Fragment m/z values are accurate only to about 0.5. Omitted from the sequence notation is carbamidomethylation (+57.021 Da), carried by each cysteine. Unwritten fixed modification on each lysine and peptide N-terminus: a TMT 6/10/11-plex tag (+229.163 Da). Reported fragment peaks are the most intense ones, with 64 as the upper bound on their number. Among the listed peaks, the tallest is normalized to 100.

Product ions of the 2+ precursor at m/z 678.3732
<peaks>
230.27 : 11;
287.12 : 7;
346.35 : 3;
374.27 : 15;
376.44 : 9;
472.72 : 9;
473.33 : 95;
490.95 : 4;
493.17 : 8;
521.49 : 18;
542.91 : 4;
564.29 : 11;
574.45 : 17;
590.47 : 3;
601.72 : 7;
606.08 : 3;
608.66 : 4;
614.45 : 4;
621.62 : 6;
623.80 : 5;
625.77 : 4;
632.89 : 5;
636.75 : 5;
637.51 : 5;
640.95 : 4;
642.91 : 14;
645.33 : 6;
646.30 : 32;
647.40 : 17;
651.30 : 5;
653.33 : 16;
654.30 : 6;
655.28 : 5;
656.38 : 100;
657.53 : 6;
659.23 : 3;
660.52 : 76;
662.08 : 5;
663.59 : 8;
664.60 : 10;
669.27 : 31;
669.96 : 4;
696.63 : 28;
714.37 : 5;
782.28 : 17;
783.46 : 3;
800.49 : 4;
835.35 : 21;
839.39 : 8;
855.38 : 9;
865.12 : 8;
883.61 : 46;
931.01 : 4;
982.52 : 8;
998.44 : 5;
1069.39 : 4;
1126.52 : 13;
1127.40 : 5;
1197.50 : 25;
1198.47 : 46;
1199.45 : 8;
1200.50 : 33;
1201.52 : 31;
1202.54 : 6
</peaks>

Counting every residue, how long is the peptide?
8 amino acid residues.

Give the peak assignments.
376.44 y1 +K, 473.33 y2 +P, 574.45 y3 +T, 835.35 y5 +CT, 982.52 y6 +F, 287.12 b1 +G, 374.27 b2 +S, 521.49 b3 +F, 782.28 b5 +CT, 883.61 b6 +T, 346.35 a2, 653.33 a4, 855.38 a6, 669.27 p-H2O++, 783.46 b5 13C

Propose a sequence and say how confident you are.
1. GSFCTTPK, 0.98

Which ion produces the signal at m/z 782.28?
The peak at m/z 782.28 is assigned to b5, which represents the first 5 residues (GSFCT), charge 1+.

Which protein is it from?
Alpha-1,2-mannosyltransferase MNN5 (MNN5, P46982), residues 535 to 542.

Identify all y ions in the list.
y1, y2, y3, y5 and y6.

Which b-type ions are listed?
b1, b2, b3, b5 and b6.